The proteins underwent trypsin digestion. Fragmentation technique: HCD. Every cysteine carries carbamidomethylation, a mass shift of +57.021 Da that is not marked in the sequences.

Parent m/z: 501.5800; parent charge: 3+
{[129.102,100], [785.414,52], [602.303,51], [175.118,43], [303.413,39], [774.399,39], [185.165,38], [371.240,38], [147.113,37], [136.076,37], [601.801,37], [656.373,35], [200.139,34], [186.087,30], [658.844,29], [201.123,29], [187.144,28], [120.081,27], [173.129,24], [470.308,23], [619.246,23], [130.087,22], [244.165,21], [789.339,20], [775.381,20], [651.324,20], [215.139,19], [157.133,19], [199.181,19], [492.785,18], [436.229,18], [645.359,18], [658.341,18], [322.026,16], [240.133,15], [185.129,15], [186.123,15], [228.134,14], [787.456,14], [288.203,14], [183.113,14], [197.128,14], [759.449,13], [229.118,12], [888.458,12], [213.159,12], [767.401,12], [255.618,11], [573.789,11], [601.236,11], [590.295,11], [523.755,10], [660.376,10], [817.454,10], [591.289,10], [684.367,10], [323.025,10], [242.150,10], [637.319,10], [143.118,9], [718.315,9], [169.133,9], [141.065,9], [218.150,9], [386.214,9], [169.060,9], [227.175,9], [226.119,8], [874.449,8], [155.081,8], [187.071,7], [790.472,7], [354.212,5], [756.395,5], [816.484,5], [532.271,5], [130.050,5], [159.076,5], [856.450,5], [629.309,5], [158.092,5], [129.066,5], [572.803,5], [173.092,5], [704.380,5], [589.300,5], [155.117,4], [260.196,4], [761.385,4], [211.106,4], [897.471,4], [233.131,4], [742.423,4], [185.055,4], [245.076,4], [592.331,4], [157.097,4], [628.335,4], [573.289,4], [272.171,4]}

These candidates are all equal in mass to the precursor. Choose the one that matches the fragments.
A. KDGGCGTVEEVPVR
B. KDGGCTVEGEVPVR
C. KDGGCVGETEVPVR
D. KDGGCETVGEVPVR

B. How many b and y ions match? 6 for A, 10 for B, 6 for C and 7 for D.

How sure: 0.99
Assignments: y1 at 175.118, y3 at 371.240, y3^2 at 186.123, y4 at 470.308, y6 at 656.373, y7 at 785.414, y10^2 at 573.289, y11^2 at 601.801, b6 at 619.246, b7 at 718.315, y1-NH3 at 158.092, y3-NH3 at 354.212, y7-H2O at 767.401, b2-H2O at 226.119, b6-H2O at 601.236, y11^2 iso1 at 602.303